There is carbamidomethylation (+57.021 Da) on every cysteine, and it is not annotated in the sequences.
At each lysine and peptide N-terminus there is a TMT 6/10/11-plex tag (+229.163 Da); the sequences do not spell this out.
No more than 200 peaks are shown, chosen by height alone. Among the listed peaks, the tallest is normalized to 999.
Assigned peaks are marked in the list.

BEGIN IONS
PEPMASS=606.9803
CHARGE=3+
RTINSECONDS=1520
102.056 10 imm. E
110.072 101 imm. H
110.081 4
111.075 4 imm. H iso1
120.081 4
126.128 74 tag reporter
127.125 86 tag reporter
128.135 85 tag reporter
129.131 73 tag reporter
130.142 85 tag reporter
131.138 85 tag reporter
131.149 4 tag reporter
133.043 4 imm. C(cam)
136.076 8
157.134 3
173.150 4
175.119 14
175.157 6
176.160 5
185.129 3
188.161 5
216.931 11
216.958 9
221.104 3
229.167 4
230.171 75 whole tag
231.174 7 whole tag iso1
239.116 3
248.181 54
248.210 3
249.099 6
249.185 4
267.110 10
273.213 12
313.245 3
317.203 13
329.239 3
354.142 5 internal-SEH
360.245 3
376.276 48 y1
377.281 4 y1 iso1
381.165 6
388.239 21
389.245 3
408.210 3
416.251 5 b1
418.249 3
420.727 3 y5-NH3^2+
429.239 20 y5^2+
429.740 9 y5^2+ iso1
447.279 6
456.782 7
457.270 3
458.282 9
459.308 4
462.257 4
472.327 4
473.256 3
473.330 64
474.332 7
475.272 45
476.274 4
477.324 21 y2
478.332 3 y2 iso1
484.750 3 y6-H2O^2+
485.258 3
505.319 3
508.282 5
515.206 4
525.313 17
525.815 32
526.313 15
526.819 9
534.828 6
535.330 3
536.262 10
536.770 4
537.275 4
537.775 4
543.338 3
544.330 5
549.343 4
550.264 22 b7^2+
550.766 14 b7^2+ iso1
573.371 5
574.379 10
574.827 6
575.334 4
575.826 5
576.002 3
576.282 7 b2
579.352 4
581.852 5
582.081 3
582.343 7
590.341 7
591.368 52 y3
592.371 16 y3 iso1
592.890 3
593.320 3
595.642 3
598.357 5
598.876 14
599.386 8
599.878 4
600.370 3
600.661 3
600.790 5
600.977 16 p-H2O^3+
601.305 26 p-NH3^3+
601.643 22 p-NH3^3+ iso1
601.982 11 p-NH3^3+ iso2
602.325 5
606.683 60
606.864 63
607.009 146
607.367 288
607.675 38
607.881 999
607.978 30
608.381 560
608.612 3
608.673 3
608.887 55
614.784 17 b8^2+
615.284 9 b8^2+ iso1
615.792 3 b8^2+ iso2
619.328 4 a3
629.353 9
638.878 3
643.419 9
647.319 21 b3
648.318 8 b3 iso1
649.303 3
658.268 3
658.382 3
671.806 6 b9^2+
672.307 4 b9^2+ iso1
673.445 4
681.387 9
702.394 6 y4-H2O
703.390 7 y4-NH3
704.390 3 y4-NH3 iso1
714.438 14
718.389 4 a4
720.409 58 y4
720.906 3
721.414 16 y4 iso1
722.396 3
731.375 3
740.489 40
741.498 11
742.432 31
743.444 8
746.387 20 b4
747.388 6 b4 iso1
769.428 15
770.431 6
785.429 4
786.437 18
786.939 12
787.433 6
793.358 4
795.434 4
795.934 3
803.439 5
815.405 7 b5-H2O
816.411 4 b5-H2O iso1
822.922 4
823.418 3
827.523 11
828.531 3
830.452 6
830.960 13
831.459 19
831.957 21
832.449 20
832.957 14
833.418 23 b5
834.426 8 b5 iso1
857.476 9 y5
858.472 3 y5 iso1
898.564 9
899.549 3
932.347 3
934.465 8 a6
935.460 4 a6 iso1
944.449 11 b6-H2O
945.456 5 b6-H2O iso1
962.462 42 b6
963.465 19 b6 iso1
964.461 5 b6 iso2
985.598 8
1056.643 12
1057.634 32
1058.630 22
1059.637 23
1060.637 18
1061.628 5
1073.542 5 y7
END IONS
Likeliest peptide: WCAVSEHENTK, 99%
Formula: C73[13C]8H125N19[15N]2O24S | Calculated mass: 1817.9136 Da | Error: +3.0 ppm | Neutral mass: 1817.919 Da

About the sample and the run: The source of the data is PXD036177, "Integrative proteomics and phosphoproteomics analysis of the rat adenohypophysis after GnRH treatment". The material is from Rattus norvegicus. The sample: material: adenohypophysis; multiplexed conditions: negative control and GnRH (gonadorelin) treated. The peptides result from digestion with trypsin. Acquired on Q Exactive HF with HCD.